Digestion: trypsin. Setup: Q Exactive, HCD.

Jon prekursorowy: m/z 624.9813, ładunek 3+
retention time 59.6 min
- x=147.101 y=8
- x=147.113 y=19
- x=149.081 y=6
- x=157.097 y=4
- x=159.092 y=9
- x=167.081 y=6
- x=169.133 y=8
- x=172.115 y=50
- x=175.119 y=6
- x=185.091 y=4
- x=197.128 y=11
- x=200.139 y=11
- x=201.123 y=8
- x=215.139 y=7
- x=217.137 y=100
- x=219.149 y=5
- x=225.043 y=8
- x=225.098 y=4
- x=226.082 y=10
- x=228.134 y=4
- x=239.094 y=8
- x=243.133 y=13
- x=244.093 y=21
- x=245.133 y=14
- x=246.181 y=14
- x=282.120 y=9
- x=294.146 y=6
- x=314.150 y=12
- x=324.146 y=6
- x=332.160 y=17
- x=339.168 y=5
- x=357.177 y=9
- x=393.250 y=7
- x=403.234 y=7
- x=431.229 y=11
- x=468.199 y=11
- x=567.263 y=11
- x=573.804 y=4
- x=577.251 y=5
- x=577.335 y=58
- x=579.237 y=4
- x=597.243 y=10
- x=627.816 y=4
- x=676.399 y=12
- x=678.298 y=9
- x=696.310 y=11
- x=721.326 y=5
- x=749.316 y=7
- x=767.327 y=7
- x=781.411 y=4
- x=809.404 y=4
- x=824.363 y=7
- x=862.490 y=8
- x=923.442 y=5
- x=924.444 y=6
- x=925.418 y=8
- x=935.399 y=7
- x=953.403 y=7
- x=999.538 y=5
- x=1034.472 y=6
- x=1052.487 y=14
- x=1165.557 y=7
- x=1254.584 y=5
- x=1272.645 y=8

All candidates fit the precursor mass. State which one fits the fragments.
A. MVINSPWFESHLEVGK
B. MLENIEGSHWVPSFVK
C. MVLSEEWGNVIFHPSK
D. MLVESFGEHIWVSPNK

B, MLENIEGSHWVPSFVK. Matching the b and y ions to the spectrum gives 1 for A, 10 for B, 2 for C and 2 for D.

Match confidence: 0.99
Assigned peaks:
  147.11 y1
  246.18 y2
  393.25 y3
  197.13 y3²⁺
  577.34 y5
  676.40 y6
  862.49 y7
  999.54 y8
  1272.65 y11
  245.13 b2
  627.82 y11-H2O²⁺
  217.14 a2
  282.12 int. GSH
  314.15 int. PSF-H2O
  332.16 int. PSF
  339.17 int. LEN-H2O
  357.18 int. LEN
  431.23 int. VPSF
  468.20 int. GSHW
  159.09 immonium W